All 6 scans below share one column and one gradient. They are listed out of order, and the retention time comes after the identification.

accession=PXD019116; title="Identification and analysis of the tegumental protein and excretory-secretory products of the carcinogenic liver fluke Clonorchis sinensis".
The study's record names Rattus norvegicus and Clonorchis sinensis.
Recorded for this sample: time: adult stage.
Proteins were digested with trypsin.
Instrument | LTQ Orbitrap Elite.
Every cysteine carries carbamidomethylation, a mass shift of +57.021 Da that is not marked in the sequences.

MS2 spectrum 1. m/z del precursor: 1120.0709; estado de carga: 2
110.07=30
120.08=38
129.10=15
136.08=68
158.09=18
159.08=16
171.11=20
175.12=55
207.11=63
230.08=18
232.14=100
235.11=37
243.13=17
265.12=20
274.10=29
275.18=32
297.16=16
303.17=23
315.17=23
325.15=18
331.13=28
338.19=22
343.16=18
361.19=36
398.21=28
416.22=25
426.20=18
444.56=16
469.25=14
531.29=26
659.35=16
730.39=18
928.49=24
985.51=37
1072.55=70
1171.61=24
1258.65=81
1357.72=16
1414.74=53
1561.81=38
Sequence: AYTGDGLFGVSVSGPTAQAVEGR (confidence 99%)
Ion assignments:
* 175.12 = y1
* 232.14 = y2
* 361.19 = y3
* 531.29 = y5
* 659.35 = y6
* 730.39 = y7
* 928.49 = y9
* 985.51 = y10
* 1072.55 = y11
* 1171.61 = y12
* 1258.65 = y13
* 1357.72 = y14
* 1414.74 = y15
* 1561.81 = y16
* 235.11 = b2
* 158.09 = y1-NH3
* 207.11 = a2
* 159.08 = internal TG
* 171.11 = internal GL
* 230.08 = internal GDG
* 265.12 = internal YT
* 274.10 = internal TGD
* 331.13 = internal TGDG
* 343.16 = internal GDGL
* 398.21 = internal PTAQ
* 469.25 = internal PTAQA
* 120.08 = Imm-F
* 136.08 = Imm-Y
tR = 32.0 min

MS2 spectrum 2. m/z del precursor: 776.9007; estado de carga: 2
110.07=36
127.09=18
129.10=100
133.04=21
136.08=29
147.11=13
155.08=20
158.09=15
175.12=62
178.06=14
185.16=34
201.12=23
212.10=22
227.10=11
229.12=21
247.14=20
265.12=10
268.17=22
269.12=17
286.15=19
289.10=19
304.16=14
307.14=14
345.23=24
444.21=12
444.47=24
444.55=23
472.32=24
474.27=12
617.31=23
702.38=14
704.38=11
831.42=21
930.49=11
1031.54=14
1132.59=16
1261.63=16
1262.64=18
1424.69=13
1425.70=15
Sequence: KYETTVEVEELGR (confidence 99%)
Ion assignments:
* 175.12 = y1
* 345.23 = y3
* 474.27 = y4
* 702.38 = y6
* 831.42 = y7
* 930.49 = y8
* 1031.54 = y9
* 1132.59 = y10
* 1261.63 = y11
* 1424.69 = y12
* 158.09 = y1-NH3
* 136.08 = Imm-Y
* 1262.64 = y11 isotope
* 1425.70 = y12 isotope
tR = 14.7 min

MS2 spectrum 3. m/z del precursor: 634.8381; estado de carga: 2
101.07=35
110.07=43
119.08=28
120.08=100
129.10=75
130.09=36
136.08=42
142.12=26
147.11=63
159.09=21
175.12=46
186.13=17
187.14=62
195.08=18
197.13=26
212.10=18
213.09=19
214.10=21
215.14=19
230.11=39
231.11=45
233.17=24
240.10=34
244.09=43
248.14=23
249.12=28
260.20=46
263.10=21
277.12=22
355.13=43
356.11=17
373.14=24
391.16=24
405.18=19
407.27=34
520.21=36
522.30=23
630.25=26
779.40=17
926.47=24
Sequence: ITQFEQDFLK (confidence 99%)
Ion assignments:
* 147.11 = y1
* 260.20 = y2
* 407.27 = y3
* 522.30 = y4
* 779.40 = y6
* 926.47 = y7
* 215.14 = b2
* 129.10 = y1-H2O
* 130.09 = y1-NH3
* 197.13 = b2-H2O
* 187.14 = a2
* 355.13 = internal EQD-H2O
* 373.14 = internal EQD
* 391.16 = internal QDF
* 405.18 = internal QFE
* 520.21 = internal FEQD
* 101.07 = Imm-Q
* 120.08 = Imm-F
tR = 26.5 min

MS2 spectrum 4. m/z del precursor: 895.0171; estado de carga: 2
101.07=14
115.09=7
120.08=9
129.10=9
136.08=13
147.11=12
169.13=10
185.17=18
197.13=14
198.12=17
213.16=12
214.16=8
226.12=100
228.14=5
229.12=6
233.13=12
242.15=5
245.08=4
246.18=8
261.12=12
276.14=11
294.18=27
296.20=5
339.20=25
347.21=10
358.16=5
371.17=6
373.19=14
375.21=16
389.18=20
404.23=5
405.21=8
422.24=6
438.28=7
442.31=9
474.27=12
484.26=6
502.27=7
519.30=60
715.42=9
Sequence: YPQIVGAFVVPVPQFK (confidence 99%)
Ion assignments:
* 147.11 = y1
* 294.18 = y2
* 422.24 = y3
* 519.30 = y4
* 715.42 = y6
* 261.12 = b2
* 389.18 = b3
* 502.27 = b4
* 129.10 = y1-H2O
* 404.23 = y3-H2O
* 405.21 = y3-NH3
* 371.17 = b3-H2O
* 484.26 = b4-H2O
* 233.13 = a2
* 474.27 = a4
* 228.14 = internal VGA
* 276.14 = internal GAF
* 296.20 = internal VVP
* 339.20 = internal PQI
* 373.19 = internal PQF
* 375.21 = internal VGAF
* 101.07 = Imm-Q
* 120.08 = Imm-F
* 136.08 = Imm-Y
tR = 45.3 min

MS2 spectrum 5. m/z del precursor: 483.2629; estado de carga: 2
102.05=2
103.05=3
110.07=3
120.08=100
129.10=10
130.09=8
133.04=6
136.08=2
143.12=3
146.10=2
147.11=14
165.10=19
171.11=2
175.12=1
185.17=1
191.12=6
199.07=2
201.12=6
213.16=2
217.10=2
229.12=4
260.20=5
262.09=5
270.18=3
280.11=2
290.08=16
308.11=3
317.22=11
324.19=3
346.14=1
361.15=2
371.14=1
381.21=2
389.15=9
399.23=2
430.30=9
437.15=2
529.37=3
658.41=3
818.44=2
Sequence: FCEVLGLK (confidence 99%)
Ion assignments:
* 147.11 = y1
* 260.20 = y2
* 317.22 = y3
* 430.30 = y4
* 529.37 = y5
* 658.41 = y6
* 818.44 = y7
* 308.11 = b2
* 437.15 = b3
* 129.10 = y1-H2O
* 130.09 = y1-NH3
* 280.11 = a2
* 143.12 = internal LG-CO
* 171.11 = internal LG
* 185.17 = internal VL-CO
* 201.12 = internal EV-CO
* 213.16 = internal VL
* 229.12 = internal EV
* 262.09 = internal CE-CO
* 270.18 = internal VLG
* 290.08 = internal CE
* 371.14 = internal CEV-H2O
* 389.15 = internal CEV
* 399.23 = internal EVLG
* 102.05 = Imm-E
* 120.08 = Imm-F
* 133.04 = Imm-C(cam)
tR = 18.4 min

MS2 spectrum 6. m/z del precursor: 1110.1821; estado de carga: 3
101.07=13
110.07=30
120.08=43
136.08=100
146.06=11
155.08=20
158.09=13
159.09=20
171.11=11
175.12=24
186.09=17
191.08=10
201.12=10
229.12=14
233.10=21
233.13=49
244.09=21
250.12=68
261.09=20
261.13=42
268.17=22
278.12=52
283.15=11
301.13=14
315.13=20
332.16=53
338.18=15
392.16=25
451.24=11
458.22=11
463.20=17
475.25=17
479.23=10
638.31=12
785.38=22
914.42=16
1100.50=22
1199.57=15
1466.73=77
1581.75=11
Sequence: NYNAQDLATPYAFYDDPGLVWEFYHYR (confidence 99%)
Ion assignments:
* 175.12 = y1
* 338.18 = y2
* 475.25 = y3
* 638.31 = y4
* 785.38 = y5
* 914.42 = y6
* 1100.50 = y7
* 1199.57 = y8
* 1466.73 = y11
* 1581.75 = y12
* 278.12 = b2
* 392.16 = b3
* 463.20 = b4
* 158.09 = y1-NH3
* 458.22 = y3-NH3
* 261.09 = b2-NH3
* 250.12 = a2
* 155.08 = internal PG
* 171.11 = internal GL
* 186.09 = internal NA
* 201.12 = internal DL-CO
* 229.12 = internal DL
* 233.13 = internal PY-CO
* 244.09 = internal QD
* 261.13 = internal PY
* 268.17 = internal PGL
* 301.13 = internal YH
* 315.13 = internal AQD
* 332.16 = internal PYA
* 479.23 = internal PYAF
* 101.07 = Imm-Q
* 110.07 = Imm-H
* 120.08 = Imm-F
* 136.08 = Imm-Y
* 159.09 = Imm-W
tR = 50.6 min